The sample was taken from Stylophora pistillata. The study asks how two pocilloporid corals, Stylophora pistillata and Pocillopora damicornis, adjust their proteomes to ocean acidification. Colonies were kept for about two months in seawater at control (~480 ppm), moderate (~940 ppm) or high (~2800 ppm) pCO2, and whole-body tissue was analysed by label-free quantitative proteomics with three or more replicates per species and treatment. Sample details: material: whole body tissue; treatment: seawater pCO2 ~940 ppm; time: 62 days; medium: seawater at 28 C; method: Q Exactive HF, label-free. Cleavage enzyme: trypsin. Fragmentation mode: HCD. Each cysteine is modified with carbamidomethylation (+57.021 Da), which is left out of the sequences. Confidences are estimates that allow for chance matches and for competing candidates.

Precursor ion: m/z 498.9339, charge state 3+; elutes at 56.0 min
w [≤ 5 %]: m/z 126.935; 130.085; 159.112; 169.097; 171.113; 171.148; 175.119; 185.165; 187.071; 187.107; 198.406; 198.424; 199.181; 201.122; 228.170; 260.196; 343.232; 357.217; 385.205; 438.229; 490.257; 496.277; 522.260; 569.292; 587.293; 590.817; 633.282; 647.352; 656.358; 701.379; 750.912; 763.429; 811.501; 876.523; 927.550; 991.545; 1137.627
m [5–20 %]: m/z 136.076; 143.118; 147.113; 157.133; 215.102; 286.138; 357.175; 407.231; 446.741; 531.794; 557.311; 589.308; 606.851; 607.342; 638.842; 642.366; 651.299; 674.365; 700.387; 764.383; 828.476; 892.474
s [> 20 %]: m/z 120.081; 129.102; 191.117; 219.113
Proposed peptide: FAVDAVKLEDM[+15.9949]IK (secure, 99%)
Modifications: oxidation on M11 | Formula: C67H111N15O21S | Error: -0.1 ppm | Protein's organism: Stylophora pistillata | Neutral mass: 1493.780 Da
Peaks accounted for: 120.08 = F immonium, 129.10 = y1-H2O+, 130.09 = y1-NH3+, 143.12 = internal-AV-CO, 147.11 = y1+, 171.11 = internal-AV, 187.07 = internal-DA, 187.11 = internal-VD-CO, 191.12 = a2+, 215.10 = internal-VD, 219.11 = b2+, 228.17 = internal-VK, 260.20 = y2+, 286.14 = internal-AVD, 343.23 = y3-CH4SO+, 357.18 = internal-AVDA, 385.21 = internal-VDAV, 407.23 = y3+, 438.23 = y7-NH3++, 446.74 = y7++, 496.28 = y8++, 522.26 = y4+, 531.79 = y9++, 557.31 = y10-CH4SO++, 589.31 = y10++, 638.84 = y11++, 642.37 = y12-CH4SO++, 651.30 = y5+, 674.37 = y12++, 700.39 = y6-CH4SO+, 764.38 = y6+, 828.48 = y7-CH4SO+, 892.47 = y7+, 927.55 = y8-CH4SO+, 991.55 = y8+